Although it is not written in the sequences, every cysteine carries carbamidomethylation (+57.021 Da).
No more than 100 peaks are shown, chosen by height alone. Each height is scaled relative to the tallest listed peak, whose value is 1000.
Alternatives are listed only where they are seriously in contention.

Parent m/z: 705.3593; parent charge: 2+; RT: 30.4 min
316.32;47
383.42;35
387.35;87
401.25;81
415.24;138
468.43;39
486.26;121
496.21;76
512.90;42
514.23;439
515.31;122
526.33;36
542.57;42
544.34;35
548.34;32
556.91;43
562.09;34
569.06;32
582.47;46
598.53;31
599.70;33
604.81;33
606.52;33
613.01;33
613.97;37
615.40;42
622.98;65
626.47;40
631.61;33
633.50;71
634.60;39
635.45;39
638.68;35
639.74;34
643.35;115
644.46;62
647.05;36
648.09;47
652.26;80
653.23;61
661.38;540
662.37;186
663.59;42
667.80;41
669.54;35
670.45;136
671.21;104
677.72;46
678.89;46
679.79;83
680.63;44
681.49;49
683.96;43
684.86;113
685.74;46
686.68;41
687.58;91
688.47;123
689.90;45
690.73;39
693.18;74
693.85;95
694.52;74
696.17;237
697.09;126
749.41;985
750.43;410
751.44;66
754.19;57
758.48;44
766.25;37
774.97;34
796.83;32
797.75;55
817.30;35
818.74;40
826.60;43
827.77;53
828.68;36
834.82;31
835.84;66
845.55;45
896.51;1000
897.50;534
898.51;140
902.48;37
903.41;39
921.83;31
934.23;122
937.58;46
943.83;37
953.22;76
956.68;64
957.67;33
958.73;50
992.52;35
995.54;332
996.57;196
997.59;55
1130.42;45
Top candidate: LSDVVFPSFNER
Conf.: high
Theoretical neutral mass: 1408.6987 Da | Mass error: +3.8 ppm | Share of listed intensity explained: 59% | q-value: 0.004 | Source protein: Hypothetical_protein_-_conserved (LINF_340013300, A0A6L0XYQ8) | Residues whose order the peaks leave open: L1-V4, N10-R12
Fragment assignments: y5+ = 652.26; y6+ = 749.41; y7+ = 896.51; y8+ = 995.54; b4+ = 415.24; b5+ = 514.23; b6+ = 661.38; b7+ = 758.48; b8+ = 845.55; b9+ = 992.52; y3-NH3+ = 401.25; b5-H2O+ = 496.21; b6-H2O+ = 643.35; a4+ = 387.35; a5+ = 486.26; prec-H2O++ = 696.17; b5+ M+1 = 515.31; b6-H2O+ M+1 = 644.46; b6+ M+1 = 662.37; y6+ M+1 = 750.43; y7+ M+1 = 897.50; y8+ M+1 = 996.57

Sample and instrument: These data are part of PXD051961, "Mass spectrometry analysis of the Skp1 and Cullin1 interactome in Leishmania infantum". The sample analysed here came from Leishmania infantum. Affinity purification–mass spectrometry was used to define the interactomes of the Cullin-1-RING ligase components SKP1 and CUL1 in Leishmania infantum promastigotes. Lines expressing endogenously tagged 3xmyc-mCherry::SKP1 or 3xmyc-mCherry::CUL1 (three replicates each) were immunoprecipitated with anti-myc beads and compared to the untagged parental Cas9 T7 line (two replicates) as a negative control. Sample details: material: promastigote cells; genotype: 3xmyc-mCherry::CUL1 tagged; treatment: anti-myc pull-down, bait CUL1; extract: anti-myc immunoprecipitate, on-bead tryptic digest. Digested with trypsin. These are CID spectra acquired on LTQ Orbitrap Velos. Low-resolution MS/MS; allow 0.5 m/z on fragment masses.